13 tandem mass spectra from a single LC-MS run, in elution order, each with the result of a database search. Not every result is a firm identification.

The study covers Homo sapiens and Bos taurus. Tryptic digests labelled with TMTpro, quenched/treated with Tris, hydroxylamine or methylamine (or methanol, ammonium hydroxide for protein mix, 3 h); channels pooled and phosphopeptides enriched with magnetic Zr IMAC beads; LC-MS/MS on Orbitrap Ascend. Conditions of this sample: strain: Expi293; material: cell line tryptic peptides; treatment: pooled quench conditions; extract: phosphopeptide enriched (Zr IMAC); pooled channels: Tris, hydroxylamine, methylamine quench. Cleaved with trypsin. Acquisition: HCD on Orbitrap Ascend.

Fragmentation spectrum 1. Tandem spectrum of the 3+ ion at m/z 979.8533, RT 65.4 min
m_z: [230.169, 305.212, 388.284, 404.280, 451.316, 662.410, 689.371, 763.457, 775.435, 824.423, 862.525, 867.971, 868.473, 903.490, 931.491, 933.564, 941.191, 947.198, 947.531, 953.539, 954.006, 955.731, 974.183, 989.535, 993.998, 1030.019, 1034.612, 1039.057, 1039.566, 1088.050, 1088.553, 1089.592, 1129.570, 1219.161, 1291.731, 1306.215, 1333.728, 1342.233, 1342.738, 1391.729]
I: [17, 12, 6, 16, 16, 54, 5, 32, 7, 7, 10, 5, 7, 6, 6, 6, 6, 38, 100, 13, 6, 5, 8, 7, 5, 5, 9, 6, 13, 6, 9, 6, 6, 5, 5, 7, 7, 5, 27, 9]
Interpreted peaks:
451.32: y(1) +K[+304.2071]
662.41: y(3) +PN
763.46: y(4) +T
862.53: y(5) +V
933.56: y(6) +A
1034.61: y(7) +T
404.28: b(1) +[+304.2071]-V
824.42: b(9)++
1088.05: b(15)++
689.37: b(4)-H3PO4
775.44: b(9)-H3PO4++
867.97: b(11)-H3PO4++
903.49: b(12)-H3PO4++
954.01: b(13)-H3PO4++
994.00: b(13)-H2O++
989.54: b(14)-H3PO4++
1039.06: b(15)-H3PO4++
1089.59: b(16)-H3PO4++
1129.57: b(16)-H2O++
947.20: prec-H3PO4+++
974.18: prec-NH3+++
305.21: tag ion
868.47: b(11)-H3PO4++ isotope
947.53: prec-H3PO4+++ isotope
1039.57: b(15)-H3PO4++ isotope
1088.55: b(15)++ isotope
Suggested sequence: [+304.2071]-VSES[+79.9663]EGK[+304.2071]LEGQATAVTPNK[+304.2071], probability 65% / [+304.2071]-VS[+79.9663]ESEGK[+304.2071]LEGQATAVTPNK[+304.2071], probability 35%
Too few site-determining ions to place the modification firmly.
Measured neutral mass: 2936.538 Da

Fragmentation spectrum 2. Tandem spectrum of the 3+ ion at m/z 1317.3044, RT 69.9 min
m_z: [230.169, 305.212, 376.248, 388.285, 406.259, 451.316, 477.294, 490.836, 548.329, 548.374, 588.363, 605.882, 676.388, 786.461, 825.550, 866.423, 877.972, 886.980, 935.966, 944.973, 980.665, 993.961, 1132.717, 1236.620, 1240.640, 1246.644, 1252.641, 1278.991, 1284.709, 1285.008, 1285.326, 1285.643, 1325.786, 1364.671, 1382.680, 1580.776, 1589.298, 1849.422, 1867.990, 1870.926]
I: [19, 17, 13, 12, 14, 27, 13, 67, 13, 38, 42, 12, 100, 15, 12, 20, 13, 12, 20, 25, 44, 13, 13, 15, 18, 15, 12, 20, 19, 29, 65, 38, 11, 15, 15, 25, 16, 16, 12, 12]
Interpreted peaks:
451.32: y(1) +K[+304.2071]
548.37: y(2) +P
980.67: y(3) +K[+304.2071]
490.84: y(3)++
605.88: y(5)++ +ET
1325.79: y(6) +D
376.25: b(1) +[+304.2071]-A
477.29: b(2) +T
548.33: b(3) +A
676.39: b(4) +Q
1240.64: b(10)-H2O
305.21: tag ion
Suggested sequence: [+304.2071]-ATAQPPTETGES[+79.9663]SQAEENIEAVDETK[+304.2071]PK[+304.2071], probability 25% / [+304.2071]-ATAQPPT[+79.9663]ETGESSQAEENIEAVDETK[+304.2071]PK[+304.2071], probability 25% / [+304.2071]-ATAQPPTETGESS[+79.9663]QAEENIEAVDETK[+304.2071]PK[+304.2071], probability 20% / [+304.2071]-ATAQPPTET[+79.9663]GESSQAEENIEAVDETK[+304.2071]PK[+304.2071], probability 15%
Too few site-determining ions to place the modification firmly.
Measured neutral mass: 3948.891 Da

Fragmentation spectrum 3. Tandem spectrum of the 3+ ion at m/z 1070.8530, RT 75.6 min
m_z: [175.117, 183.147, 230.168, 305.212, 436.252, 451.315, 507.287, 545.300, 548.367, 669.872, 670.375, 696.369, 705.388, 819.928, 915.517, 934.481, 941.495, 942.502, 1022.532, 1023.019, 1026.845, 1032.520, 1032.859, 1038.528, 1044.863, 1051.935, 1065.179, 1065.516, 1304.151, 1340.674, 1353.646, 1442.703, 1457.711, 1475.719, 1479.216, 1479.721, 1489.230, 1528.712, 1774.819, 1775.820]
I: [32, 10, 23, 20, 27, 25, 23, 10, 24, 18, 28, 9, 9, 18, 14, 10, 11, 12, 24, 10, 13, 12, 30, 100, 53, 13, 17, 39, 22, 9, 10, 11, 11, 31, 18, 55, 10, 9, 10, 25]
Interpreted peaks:
175.12: y(1) +R
545.30: y(4) +QIE
941.50: y(8)
1475.72: y(14)
1774.82: y(17) +PSD
436.25: b(1) +[+304.2071]-M
507.29: b(2) +A
705.39: b(4) +PT
915.52: b(6) +PI
1457.71: y(14)-H2O
669.87: b(10)-H3PO4++
1065.18: prec-NH3+++
305.21: tag ion
670.38: b(10)-H3PO4++ isotope
942.50: y(8) isotope
1065.52: prec-NH3+++ isotope
Suggested sequence: [+304.2071]-MAPTPIPTRS[+79.9663]PSDSSTASTPVAEQIER, probability 85%
PTMs: a TMTpro tag on the N-terminus and phosphorylation on S10 | Mass error: -7.1 ppm | Measured neutral mass: 3209.537 Da | Order not fixed by the main ion series: P3-T4, P5-I6, P7-S10, P11-D13, S14-T19, P20-E23, Q24-E26

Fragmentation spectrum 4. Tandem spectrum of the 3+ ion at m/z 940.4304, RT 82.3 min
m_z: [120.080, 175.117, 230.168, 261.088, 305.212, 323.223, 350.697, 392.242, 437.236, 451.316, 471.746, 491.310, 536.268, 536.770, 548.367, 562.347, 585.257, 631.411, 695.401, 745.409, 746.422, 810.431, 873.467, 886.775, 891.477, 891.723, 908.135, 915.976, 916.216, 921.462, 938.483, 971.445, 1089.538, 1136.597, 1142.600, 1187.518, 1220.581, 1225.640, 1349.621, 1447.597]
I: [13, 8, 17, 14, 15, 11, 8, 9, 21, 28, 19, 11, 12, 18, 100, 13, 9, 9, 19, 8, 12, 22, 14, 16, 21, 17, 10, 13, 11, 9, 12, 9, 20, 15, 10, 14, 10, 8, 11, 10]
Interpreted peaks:
451.32: y(1) +K[+304.2071]
548.37: y(2) +P
695.40: y(3) +M[+15.9949]
810.43: y(4) +D
938.48: y(5) +Q
1225.64: y(8) +SSL
392.24: b(1) +[+304.2071]-S
491.31: b(2) +V
562.35: b(3) +A
971.45: b(6) +S[+79.9663]NQ
1187.52: b(8) +SE
1447.60: b(10) +ME
921.46: y(5)-NH3
745.41: b(5)-H3PO4
873.47: b(6)-H3PO4
1089.54: b(8)-H3PO4
1220.58: b(9)-H3PO4
1349.62: b(10)-H3PO4
261.09: internal EM
120.08: imm F
305.21: tag ion
Suggested sequence: [+304.2071]-SVAS[+79.9663]NQSEMEFSSLQDM[+15.9949]PK[+304.2071], probability 95%
PTMs: a TMTpro tag on the N-terminus, phosphorylation on S4, oxidation on M17 and a TMTpro tag on K19 | Mass error: -12.7 ppm | Measured neutral mass: 2818.269 Da | Order not fixed by the main ion series: S4-Q6, S7-E8, M9-E10, S12-L14

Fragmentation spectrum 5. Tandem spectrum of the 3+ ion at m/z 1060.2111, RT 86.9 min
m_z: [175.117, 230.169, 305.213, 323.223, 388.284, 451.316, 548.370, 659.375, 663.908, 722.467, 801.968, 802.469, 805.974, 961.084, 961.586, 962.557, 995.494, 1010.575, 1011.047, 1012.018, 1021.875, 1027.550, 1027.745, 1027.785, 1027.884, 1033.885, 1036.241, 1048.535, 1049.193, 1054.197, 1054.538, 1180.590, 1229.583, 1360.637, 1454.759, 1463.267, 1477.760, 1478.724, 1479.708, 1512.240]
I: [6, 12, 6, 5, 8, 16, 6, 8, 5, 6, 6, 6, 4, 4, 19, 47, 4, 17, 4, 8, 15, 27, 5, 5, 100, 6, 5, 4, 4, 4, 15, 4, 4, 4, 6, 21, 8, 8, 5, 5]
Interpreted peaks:
451.32: y(1) +K[+304.2071]
722.47: y(4) +VAT
663.91: y(7)++ +GK[+304.2071]D
801.97: y(9)++ +FE
1360.64: b(9)
659.38: b(3)-H3PO4
1478.72: b(11)-H3PO4
1027.55: prec-H3PO4+++
1054.20: prec-H2O+++
1054.54: prec-NH3+++
305.21: tag ion
802.47: y(9)++ isotope
Suggested sequence: [+304.2071]-RES[+79.9663]C[+57.0215]GSSVLTDFEGK[+304.2071]DVATK[+304.2071], probability 30% / [+304.2071]-RESC[+57.0215]GSS[+79.9663]VLTDFEGK[+304.2071]DVATK[+304.2071], probability 25% / [+304.2071]-RESC[+57.0215]GS[+79.9663]SVLTDFEGK[+304.2071]DVATK[+304.2071], probability 25% / [+304.2071]-RESC[+57.0215]GSSVLT[+79.9663]DFEGK[+304.2071]DVATK[+304.2071], probability 5%
Too few site-determining ions to place the modification firmly.
Measured neutral mass: 3177.611 Da

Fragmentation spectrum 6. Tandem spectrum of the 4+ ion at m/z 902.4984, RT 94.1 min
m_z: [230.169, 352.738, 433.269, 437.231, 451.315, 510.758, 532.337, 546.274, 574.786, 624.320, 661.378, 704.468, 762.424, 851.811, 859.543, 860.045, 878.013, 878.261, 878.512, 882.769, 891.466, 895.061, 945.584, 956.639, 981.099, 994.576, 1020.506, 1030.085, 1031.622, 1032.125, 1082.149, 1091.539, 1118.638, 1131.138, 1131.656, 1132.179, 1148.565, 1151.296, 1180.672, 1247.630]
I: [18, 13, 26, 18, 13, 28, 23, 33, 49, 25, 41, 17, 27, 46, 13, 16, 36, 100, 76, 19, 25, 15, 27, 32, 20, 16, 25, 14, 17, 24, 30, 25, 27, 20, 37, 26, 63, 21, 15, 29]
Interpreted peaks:
704.47: y(3) +PK[+304.2071]R
352.74: y(3)++
994.58: y(12)++
1030.09: y(13)++ +A
1131.14: y(15)++ +TT
1180.67: y(16)++ +V
433.27: b(1) +[+304.2071]-Q
532.34: b(2) +V
661.38: b(3) +E
762.42: b(4) +T
891.47: b(5) +E
1020.51: b(6) +E
1091.54: b(7) +A
1148.57: b(8) +G
1247.63: b(9) +V
859.54: y(10)-H3PO4++
895.06: y(11)-H3PO4++
945.58: y(12)-H3PO4++
981.10: y(13)-H3PO4++
1031.62: y(14)-H3PO4++
1082.15: y(15)-H3PO4++
860.05: y(10)-H3PO4++ isotope
1032.13: y(14)-H3PO4++ isotope
Suggested sequence: [+304.2071]-QVETEEAGVVTTATASVNLK[+304.2071]VS[+79.9663]PK[+304.2071]R, probability 80% / [+304.2071]-QVETEEAGVVTTATAS[+79.9663]VNLK[+304.2071]VSPK[+304.2071]R, probability 15%
Too few site-determining ions to place the modification firmly.
Measured neutral mass: 3605.964 Da

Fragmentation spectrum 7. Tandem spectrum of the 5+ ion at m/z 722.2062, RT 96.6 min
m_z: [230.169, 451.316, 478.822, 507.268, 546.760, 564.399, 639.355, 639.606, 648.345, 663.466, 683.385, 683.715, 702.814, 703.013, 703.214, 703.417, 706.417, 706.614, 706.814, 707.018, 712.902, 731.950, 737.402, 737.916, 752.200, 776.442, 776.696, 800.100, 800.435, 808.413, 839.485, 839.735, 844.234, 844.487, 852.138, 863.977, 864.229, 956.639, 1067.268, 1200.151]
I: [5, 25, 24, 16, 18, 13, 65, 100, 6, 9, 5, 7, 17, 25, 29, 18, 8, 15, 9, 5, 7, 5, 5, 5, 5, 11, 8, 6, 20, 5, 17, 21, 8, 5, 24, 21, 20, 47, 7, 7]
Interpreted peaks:
451.32: y(1) +K[+304.2071]
564.40: y(2) +I
663.47: y(3) +V
956.64: y(6) +PPV
478.82: y(6)++
Suggested sequence: [+304.2071]-SNGREQDLPLAEAVRPK[+304.2071]T[+79.9663]PPVVIK[+304.2071], probability 50% / [+304.2071]-S[+79.9663]NGREQDLPLAEAVRPK[+304.2071]TPPVVIK[+304.2071], probability 10%
Too few site-determining ions to place the modification firmly.
Measured neutral mass: 3605.995 Da

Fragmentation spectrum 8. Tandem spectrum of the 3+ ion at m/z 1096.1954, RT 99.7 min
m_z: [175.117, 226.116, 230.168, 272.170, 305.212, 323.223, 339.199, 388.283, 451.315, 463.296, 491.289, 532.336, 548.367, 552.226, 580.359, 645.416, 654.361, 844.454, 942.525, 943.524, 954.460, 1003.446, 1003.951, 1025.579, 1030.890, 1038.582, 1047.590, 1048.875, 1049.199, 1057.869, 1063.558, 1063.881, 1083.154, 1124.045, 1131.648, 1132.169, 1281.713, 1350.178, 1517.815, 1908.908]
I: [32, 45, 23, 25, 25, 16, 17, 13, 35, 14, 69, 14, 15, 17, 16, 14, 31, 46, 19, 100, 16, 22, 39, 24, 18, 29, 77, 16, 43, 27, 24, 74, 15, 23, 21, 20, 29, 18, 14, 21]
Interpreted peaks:
175.12: y(1) +R
272.17: y(2) +P
654.36: y(5) +PER
1003.45: y(18)++
491.29: b(1) +[+304.2071]-W
844.45: b(5)
943.52: b(6) +V
1281.71: b(9) +PQL
954.46: y(18)-H3PO4++
463.30: a(1)
339.20: internal PQL
305.21: tag ion
1003.95: y(18)++ isotope
Suggested sequence: [+304.2071]-WPQGAVPQLPPSAPATSEMTTT[+79.9663]PERPR, probability 25% / [+304.2071]-WPQGAVPQLPPSAPATS[+79.9663]EMTTTPERPR, probability 20% / [+304.2071]-WPQGAVPQLPPS[+79.9663]APATSEMTTTPERPR, probability 15% / [+304.2071]-WPQGAVPQLPPSAPATSEMTT[+79.9663]TPERPR, probability 10%
Too few site-determining ions to place the modification firmly.
Measured neutral mass: 3285.564 Da

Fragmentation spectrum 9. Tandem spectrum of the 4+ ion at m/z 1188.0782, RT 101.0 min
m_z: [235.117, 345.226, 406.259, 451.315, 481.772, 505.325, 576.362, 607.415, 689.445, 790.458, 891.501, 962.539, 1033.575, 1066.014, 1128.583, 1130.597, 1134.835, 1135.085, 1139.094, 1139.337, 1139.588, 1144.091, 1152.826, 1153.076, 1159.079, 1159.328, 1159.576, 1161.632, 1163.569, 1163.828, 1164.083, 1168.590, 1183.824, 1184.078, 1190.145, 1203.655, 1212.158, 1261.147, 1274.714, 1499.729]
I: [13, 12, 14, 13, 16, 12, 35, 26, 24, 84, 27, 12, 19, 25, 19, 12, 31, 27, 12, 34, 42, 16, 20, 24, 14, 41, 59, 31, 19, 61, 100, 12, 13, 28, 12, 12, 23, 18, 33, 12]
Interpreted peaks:
451.32: y(1) +K[+304.2071]
607.42: y(2) +R
790.46: y(11)++
1261.15: y(20)++
406.26: b(1) +[+304.2071]-T
505.33: b(2) +V
576.36: b(3) +A
689.45: b(4) +I
891.50: b(6) +SD
962.54: b(7) +A
1033.58: b(8) +A
1161.63: b(9) +Q
1274.71: b(10) +L
1212.16: y(20)-H3PO4++
1066.01: b(17)-H3PO4++
1183.82: prec-NH3++++
1184.08: prec-NH3++++ isotope
Suggested sequence: [+304.2071]-TVAISDAAQLPHDYC[+57.0215]TT[+79.9663]PGGTLFSTT[+79.9663]PGGTRIIYDRK[+304.2071], probability 50% / [+304.2071]-TVAISDAAQLPHDYC[+57.0215]TT[+79.9663]PGGTLFS[+79.9663]TTPGGTRIIYDRK[+304.2071], probability 20% / [+304.2071]-TVAISDAAQLPHDYC[+57.0215]TT[+79.9663]PGGT[+79.9663]LFSTTPGGTRIIYDRK[+304.2071], probability 10%
Too few site-determining ions to place the modification firmly.
Measured neutral mass: 4748.284 Da

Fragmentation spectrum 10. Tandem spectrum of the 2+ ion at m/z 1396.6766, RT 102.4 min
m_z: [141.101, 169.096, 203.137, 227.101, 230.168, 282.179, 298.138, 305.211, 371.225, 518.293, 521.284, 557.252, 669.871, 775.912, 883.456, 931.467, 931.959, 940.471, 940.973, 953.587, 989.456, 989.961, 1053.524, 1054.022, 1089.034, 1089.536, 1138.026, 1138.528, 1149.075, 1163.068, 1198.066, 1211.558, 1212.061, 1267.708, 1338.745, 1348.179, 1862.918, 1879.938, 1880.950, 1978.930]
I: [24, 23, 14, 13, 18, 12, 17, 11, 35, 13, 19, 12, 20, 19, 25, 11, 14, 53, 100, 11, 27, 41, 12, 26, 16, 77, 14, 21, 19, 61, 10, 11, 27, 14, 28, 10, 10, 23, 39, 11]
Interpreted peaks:
203.14: y(2) +LA
371.23: y(4) +PA
518.29: y(5) +F
521.28: b(2) +[+304.2071]-TD
953.59: b(3) +K[+304.2071]
931.96: b(12)++
989.46: b(13)++ +D
1138.03: b(16)++ +PEA
1211.56: b(17)++ +F
1267.71: b(7)-H3PO4
1338.75: b(8)-H3PO4
775.91: b(10)-H3PO4++
1879.94: b(13)-H3PO4
940.47: b(13)-H3PO4++
1053.52: b(15)-H3PO4++
1089.03: b(16)-H3PO4++
282.18: internal PAL
298.14: internal PEA
305.21: tag ion
940.97: b(13)-H3PO4++ isotope
989.96: b(13)++ isotope
1054.02: b(15)-H3PO4++ isotope
1138.53: b(16)++ isotope
1212.06: b(17)++ isotope
1880.95: b(13)-H3PO4 isotope
Suggested sequence: [+304.2071]-TDK[+304.2071]SSAS[+79.9663]APDVDDPEAFPALA, probability 45% / [+304.2071]-TDK[+304.2071]SS[+79.9663]ASAPDVDDPEAFPALA, probability 35% / [+304.2071]-TDK[+304.2071]S[+79.9663]SASAPDVDDPEAFPALA, probability 20%
Too few site-determining ions to place the modification firmly.
Measured neutral mass: 2791.339 Da

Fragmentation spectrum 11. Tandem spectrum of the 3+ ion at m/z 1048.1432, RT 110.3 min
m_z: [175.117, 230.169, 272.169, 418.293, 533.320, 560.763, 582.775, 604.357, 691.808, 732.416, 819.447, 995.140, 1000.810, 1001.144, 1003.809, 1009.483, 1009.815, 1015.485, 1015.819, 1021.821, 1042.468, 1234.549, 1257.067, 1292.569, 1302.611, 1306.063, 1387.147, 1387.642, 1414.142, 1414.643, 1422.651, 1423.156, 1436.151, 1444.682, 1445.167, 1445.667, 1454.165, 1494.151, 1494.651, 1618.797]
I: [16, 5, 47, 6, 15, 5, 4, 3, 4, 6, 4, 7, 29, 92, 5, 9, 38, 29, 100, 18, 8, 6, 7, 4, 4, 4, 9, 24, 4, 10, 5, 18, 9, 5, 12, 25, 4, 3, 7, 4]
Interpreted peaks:
175.12: y(1) +R
272.17: y(2) +P
418.29: b(1) +[+304.2071]-L
533.32: b(2) +D
604.36: b(3) +A
732.42: b(4) +Q
819.45: b(5) +S
1618.80: b(12)
582.78: y(10)-H3PO4++
1387.15: b(22)-H3PO4++
1015.49: prec-H3PO4+++
1042.47: prec-NH3+++
1015.82: prec-H3PO4+++ isotope
1387.64: b(22)-H3PO4++ isotope
Suggested sequence: [+304.2071]-LDAQSLNLSQEDFDRYMSGQTS[+79.9663]PR, probability 80% / [+304.2071]-LDAQSLNLSQEDFDRYMS[+79.9663]GQTSPR, probability 5%
Too few site-determining ions to place the modification firmly.
Measured neutral mass: 3141.408 Da

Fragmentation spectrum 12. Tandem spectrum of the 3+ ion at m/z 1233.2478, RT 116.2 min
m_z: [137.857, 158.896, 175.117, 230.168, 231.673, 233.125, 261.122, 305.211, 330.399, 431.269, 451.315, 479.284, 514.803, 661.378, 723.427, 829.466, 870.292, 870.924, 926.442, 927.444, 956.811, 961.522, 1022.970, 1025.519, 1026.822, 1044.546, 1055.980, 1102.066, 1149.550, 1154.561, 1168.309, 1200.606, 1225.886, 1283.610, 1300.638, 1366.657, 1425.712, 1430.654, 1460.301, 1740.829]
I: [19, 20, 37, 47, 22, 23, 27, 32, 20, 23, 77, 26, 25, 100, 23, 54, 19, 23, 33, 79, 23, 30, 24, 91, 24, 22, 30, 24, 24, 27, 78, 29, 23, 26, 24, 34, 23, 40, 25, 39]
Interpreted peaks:
451.32: y(1) +K[+304.2071]
1025.52: y(6)
1154.56: y(7) +E
1283.61: y(8) +E
1430.65: y(9) +F
1740.83: y(12) +PNV
870.92: y(12)++
1055.98: y(16)++
927.44: b(6)
1300.64: b(9) +PYI
961.52: y(6)-CH4SO
661.38: b(4)-H3PO4
829.47: b(6)-H3PO4
1200.61: prec-H3PO4+++
233.13: internal PY-CO
261.12: internal PY
305.21: tag ion
Suggested sequence: [+304.2071]-STS[+79.9663]VPAPYISVTPDASPNVFEEPESNM[+15.9949]K[+304.2071], probability 65% / [+304.2071]-ST[+79.9663]SVPAPYISVTPDASPNVFEEPESNM[+15.9949]K[+304.2071], probability 15% / [+304.2071]-S[+79.9663]TSVPAPYISVTPDASPNVFEEPESNM[+15.9949]K[+304.2071], probability 15%
Too few site-determining ions to place the modification firmly.
Measured neutral mass: 3696.722 Da

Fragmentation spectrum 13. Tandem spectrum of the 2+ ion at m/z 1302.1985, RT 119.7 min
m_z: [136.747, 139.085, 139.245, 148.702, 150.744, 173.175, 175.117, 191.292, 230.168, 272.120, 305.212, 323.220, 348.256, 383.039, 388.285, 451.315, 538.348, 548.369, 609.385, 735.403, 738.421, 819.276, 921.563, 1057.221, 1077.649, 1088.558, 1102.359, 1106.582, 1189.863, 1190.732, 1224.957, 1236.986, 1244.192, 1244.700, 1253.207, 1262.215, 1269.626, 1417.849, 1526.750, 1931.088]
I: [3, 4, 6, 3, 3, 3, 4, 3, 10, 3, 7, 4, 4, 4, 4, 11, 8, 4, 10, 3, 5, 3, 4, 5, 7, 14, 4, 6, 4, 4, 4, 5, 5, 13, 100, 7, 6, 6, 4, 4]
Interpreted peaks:
451.32: y(1) +K[+304.2071]
538.35: y(2) +S
609.39: y(3) +A
921.56: y(6) +ALQ
1077.65: y(8) +GV
1190.73: y(9) +I
1417.85: y(11) +QV
1931.09: y(15)
1106.58: y(17)++ +NS[+79.9663]
1526.75: b(10)
1088.56: b(7)-H3PO4
1253.21: prec-H3PO4++
305.21: tag ion
Suggested sequence: [+304.2071]-SNS[+79.9663]RLEDQVIGVALQASK[+304.2071], probability 55% / [+304.2071]-S[+79.9663]NSRLEDQVIGVALQASK[+304.2071], probability 40%
Too few site-determining ions to place the modification firmly.
Measured neutral mass: 2602.382 Da